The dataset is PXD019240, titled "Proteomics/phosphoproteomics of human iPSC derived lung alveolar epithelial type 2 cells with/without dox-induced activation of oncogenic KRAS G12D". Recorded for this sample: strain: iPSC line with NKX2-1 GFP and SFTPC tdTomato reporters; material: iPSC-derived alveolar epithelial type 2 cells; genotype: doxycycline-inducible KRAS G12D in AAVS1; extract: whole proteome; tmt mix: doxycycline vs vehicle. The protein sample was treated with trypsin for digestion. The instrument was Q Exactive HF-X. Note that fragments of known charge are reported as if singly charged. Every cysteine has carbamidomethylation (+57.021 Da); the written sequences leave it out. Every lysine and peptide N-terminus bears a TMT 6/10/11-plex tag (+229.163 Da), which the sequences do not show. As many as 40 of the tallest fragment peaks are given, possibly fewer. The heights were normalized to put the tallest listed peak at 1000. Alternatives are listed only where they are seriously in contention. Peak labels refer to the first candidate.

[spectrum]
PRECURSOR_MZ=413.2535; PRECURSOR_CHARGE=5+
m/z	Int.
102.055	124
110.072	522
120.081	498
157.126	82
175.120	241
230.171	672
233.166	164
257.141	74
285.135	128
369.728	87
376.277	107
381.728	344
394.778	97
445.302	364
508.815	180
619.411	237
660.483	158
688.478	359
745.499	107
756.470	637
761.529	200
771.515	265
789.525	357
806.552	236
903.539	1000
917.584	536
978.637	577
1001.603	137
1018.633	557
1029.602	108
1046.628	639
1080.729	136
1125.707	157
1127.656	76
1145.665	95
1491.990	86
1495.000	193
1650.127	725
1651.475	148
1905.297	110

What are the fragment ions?
y1+	175.120
y3+	619.411
y4+	756.470
y5+	903.539
y6++	508.815
y7+	1145.665
b2+	688.478
b3+	789.525
b4+	917.584
b5+	1046.628
y7-H2O+	1127.656
b3-H2O+	771.515
b5-NH3+	1029.602
a2+	660.483
a3+	761.529
a5+	1018.633
internal FH-CO	257.141
internal FH	285.135
immonium E	102.055
immonium H	110.072
immonium F	120.081
whole tag	230.171

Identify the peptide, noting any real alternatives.
TKTQEIFHSKR (0.99)

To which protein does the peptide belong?
Retinoic acid-induced protein 1 (RAI1, Q7Z5J4), residues 1150 to 1160.

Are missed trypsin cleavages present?
Yes: after K2 and K10 (2 in all).